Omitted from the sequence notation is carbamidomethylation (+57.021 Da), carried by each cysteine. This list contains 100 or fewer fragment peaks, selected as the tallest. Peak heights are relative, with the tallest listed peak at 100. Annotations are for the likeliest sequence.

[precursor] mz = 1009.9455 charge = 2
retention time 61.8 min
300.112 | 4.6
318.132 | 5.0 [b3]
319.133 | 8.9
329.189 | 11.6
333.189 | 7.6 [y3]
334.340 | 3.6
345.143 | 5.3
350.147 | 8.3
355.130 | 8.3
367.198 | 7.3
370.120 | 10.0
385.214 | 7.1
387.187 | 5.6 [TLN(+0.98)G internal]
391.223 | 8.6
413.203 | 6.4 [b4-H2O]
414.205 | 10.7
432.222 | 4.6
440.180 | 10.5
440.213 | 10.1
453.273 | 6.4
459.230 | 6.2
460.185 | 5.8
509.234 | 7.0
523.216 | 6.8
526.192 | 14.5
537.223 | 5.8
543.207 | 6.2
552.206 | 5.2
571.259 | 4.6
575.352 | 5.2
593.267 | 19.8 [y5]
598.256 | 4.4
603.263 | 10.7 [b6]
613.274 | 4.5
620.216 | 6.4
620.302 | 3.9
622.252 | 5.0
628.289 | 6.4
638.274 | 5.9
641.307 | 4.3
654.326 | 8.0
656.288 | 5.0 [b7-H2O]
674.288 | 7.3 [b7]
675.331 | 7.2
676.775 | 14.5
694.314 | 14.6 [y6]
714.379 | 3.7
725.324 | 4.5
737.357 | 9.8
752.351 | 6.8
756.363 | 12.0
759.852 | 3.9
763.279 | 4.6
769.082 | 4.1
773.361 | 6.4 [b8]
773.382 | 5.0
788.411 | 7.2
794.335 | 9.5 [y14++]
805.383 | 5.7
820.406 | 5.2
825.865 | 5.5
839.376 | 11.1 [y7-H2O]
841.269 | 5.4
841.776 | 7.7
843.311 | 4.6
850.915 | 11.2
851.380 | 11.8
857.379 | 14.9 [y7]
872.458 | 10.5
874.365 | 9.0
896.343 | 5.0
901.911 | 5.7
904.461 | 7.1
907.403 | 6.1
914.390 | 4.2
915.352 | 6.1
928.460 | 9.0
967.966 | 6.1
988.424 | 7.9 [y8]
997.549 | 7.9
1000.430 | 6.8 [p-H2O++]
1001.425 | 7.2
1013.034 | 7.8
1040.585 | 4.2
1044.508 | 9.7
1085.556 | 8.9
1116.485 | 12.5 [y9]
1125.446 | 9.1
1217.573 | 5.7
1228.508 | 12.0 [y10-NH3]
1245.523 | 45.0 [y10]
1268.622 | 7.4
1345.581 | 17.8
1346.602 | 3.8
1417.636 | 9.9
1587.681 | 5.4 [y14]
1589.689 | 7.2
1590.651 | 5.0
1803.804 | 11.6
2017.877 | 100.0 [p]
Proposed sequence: DTTLN(+0.98)GAVEQMYTEMASR picked at isotope +1 (very likely, 90%)
PTMs: deamidation on N5
Formula: C82H132N22O33S2
Theoretical neutral mass: 2016.8769 Da
Intensity explained: 35%
Observed mass: 2017.876 Da (M+1 peak)

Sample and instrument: The sample was taken from Arabidopsis thaliana. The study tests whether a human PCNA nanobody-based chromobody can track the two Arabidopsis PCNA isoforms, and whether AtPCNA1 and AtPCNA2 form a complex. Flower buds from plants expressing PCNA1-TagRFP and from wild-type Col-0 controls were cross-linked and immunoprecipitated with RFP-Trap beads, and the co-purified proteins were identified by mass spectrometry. Experimental condition: material: flower buds; genotype: pPCNA1-PCNA1-TagRFP expressing; treatment: pull-down with RFP-Trap; extract: formaldehyde cross-linked RFP-Trap immunoprecipitate. The proteins had been digested by trypsin. Source instrument: timsTOF Pro 2.